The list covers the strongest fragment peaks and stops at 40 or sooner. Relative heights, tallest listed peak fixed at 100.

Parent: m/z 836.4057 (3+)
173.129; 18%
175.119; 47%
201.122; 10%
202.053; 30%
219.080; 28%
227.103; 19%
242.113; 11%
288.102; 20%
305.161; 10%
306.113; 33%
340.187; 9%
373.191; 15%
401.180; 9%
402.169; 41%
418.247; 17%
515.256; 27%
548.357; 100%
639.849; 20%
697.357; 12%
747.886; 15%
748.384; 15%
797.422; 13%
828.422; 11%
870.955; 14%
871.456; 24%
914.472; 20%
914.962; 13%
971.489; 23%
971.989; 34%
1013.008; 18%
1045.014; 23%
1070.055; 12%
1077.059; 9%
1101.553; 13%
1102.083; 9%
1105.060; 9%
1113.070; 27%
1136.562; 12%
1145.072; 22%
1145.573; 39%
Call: AM[Oxidation]SIM[Oxidation]NSFVTDIFERIASEASR [0.99]
Modified residues: oxidation on M2 and oxidation on M5; Formula: C106H171N29O37S2; Calculated mass: 2506.1832 Da; Explained intensity: 58%; From protein: Histone H2B type 1-A (H2bc1, P70696); Protein positions: 60-81; Taxon: Mus musculus
Ion assignments:
173.129; 18% = ?
175.119; 47% = y1
201.122; 10% = ?
202.053; 30% = ?
219.080; 28% = b2
227.103; 19% = ?
242.113; 11% = b3-CH4SO
288.102; 20% = b3-H2O
305.161; 10% = ?
306.113; 33% = b3
340.187; 9% = ?
373.191; 15% = ?
401.180; 9% = b4-H2O
402.169; 41% = ?
418.247; 17% = ?
515.256; 27% = ?
548.357; 100% = ?
639.849; 20% = y11++
697.357; 12% = y12++
747.886; 15% = y13++
748.384; 15% = y13++ iso1
797.422; 13% = y14++
828.422; 11% = ?
870.955; 14% = y15++
871.456; 24% = y15++ iso1
914.472; 20% = y16++
914.962; 13% = ?
971.489; 23% = y17++
971.989; 34% = y17++ iso1
1013.008; 18% = y18-CH4SO++
1045.014; 23% = y18++
1070.055; 12% = ?
1077.059; 9% = ?
1101.553; 13% = y19++
1102.083; 9% = ?
1105.060; 9% = ?
1113.070; 27% = y20-CH4SO++
1136.562; 12% = y20-NH3++
1145.072; 22% = y20++
1145.573; 39% = y20++ iso1

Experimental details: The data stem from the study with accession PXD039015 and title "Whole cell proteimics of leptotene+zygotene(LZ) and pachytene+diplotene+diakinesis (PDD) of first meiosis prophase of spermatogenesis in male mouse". Derived from Mus musculus. The sample was digested using trypsin. Acquisition: HCD on Q Exactive Plus.